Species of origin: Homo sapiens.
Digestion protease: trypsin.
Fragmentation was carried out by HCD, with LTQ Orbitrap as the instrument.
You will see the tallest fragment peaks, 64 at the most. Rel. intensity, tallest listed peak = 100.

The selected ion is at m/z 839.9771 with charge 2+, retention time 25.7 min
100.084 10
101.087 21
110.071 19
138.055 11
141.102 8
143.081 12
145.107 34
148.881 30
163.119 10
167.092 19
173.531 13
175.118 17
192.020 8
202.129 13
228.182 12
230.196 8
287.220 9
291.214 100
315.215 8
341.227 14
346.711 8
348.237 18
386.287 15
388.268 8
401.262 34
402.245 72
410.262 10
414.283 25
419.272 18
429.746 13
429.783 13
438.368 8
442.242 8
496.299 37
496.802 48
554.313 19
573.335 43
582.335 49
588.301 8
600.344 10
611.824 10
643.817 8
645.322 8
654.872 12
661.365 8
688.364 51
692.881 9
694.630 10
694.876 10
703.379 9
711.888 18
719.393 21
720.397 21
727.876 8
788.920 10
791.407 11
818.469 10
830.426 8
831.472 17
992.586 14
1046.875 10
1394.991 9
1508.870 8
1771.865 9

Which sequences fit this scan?
[+144.1021]-ITVDDK[+144.1021]HYQK[+144.1021]
P(correct): 99%

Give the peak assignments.
y1 = 291.214, y2 = 419.272, y3 = 582.335, y4 = 719.393, y5++ = 496.299, b4 = 573.335, b5 = 688.364, b9++ = 694.876, y2-H2O = 401.262, y2-NH3 = 402.245, b2-H2O = 341.227, a1 = 230.196, int K[+144.1021]H = 410.262, imm(H) = 110.071, intact tag = 145.107

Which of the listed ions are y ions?
y1, y2, y3, y4 and y5.